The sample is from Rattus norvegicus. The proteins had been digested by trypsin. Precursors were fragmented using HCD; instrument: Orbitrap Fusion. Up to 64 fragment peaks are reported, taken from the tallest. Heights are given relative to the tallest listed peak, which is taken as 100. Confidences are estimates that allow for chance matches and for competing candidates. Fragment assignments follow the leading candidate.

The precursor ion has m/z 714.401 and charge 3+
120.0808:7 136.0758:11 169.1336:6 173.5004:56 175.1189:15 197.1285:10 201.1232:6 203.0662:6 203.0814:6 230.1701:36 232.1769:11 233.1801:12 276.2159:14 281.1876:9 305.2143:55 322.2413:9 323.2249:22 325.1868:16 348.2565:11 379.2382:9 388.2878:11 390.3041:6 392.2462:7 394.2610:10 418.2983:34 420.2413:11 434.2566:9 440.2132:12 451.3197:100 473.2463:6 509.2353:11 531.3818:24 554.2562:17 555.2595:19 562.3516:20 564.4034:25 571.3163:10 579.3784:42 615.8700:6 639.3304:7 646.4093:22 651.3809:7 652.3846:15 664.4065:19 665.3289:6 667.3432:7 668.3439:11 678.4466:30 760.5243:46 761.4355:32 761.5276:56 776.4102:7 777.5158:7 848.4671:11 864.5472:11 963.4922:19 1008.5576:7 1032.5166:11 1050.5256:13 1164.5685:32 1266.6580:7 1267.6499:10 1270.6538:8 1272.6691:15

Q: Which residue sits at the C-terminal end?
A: K = lysine.

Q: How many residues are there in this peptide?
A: Number of residues: 14.

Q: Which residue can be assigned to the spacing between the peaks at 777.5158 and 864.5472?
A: Measured gap 87.0314 versus residue mass 87.0320: a match to serine (S).

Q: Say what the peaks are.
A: 451.3197 is y1 | 579.3784 is y2 | 678.4466 is y3 | 777.5158 is y4 | 864.5472 is y5 | 418.2983 is b1 | 531.3818 is b2 | 646.4093 is b3 | 761.4355 is b4 | 848.4671 is b5 | 963.4922 is b6 | 1050.5256 is b7 | 1164.5685 is b8 | 562.3516 is y2-NH3 | 1032.5166 is b7-H2O | 390.3041 is a1 | 305.2143 is cleaved tag

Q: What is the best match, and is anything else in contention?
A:
#1 (tmtpro)-ILDDSDSNISVVQK(tmtpro), confident, 99%